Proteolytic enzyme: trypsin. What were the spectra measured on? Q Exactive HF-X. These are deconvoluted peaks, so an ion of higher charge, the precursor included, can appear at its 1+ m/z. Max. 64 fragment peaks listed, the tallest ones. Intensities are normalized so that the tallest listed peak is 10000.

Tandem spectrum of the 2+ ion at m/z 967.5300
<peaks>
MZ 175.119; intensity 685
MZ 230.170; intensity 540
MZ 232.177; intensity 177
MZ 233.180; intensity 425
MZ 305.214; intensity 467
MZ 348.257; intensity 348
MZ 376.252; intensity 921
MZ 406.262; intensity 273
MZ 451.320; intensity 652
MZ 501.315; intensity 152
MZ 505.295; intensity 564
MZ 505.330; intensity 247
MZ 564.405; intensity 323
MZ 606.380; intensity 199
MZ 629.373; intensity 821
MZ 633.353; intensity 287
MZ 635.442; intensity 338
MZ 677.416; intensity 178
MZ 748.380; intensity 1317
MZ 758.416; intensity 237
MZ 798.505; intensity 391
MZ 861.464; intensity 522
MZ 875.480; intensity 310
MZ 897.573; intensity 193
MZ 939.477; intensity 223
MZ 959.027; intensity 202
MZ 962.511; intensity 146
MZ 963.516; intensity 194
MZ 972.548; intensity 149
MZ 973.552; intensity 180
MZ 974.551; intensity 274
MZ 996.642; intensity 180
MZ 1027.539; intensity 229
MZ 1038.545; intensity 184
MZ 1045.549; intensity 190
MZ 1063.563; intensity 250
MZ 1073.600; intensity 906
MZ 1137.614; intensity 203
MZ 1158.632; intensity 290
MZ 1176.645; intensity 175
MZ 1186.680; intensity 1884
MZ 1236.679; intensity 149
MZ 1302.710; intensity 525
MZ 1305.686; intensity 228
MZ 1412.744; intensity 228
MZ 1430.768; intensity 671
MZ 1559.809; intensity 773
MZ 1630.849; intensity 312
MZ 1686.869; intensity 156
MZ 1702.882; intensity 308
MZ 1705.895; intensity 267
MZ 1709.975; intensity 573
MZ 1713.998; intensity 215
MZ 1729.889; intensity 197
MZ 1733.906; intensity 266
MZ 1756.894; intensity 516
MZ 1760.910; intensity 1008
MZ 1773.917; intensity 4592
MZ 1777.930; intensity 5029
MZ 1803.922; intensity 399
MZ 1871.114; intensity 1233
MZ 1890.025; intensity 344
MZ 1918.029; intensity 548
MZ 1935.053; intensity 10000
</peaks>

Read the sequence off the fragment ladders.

Precursor (2+) at m/z 967.5300: neutral mass 1933.045 Da.

Here is the y series, read from the C-terminus and starting from water plus a proton (19.018):
y1 175.119: +156.101 = R
y 501.315: +326.196 = a gap of unknown composition
y 629.373: +128.058 = Q
y 758.416: +129.043 = E
y 972.548: +214.132 = a mass that would fit L/I + T
y 1073.600: +101.052 = T
y 1186.680: +113.080 = L/I
Going from the last y ion to the whole peptide (MH+): 747.37 = a gap of unknown composition

b fragments, read from the N-terminus, starting with one proton (1.007):
b1 376.252: +375.245 = A with the terminal +304.21
b2 505.295: +129.043 = E
b3 633.353: +128.058 = Q
b4 748.380: +115.027 = D
b5 861.464: +113.084 = L/I
b6 962.511: +101.047 = T
b7 1063.563: +101.052 = T
b8 1176.645: +113.082 = L/I
b9 1305.686: +129.041 = E

Combined: [+304.2071]-AEQDLTTLEQ[326.196 Da]R. These steps give only the mass of each gap. L is written for L/I.

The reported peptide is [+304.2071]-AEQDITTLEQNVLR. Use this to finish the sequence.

The gap of 326.196 is NVL, calculated 326.195.
Total: 1933.044 Da calculated, 1933.045 Da from the precursor.

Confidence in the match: 0.99
Peak identities: y_1 +R at 175.119, y_4 +NVL at 501.315, y_5 +Q at 629.373, y_6 +E at 758.416, y_8 +TL at 972.548, y_9 +T at 1073.600, y_10 +I at 1186.680, b_1 +[+304.2071]-A at 376.252, b_2 +E at 505.295, b_3 +Q at 633.353, b_4 +D at 748.380, b_5 +I at 861.464, b_6 +T at 962.511, b_7 +T at 1063.563, b_8 +L at 1176.645, b_9 +E at 1305.686, y_12-NH3 at 1412.744, b_7-H2O at 1045.549, b_8-H2O at 1158.632, a_1 at 348.257, tag ion at 305.214, y_8 M+1 at 973.552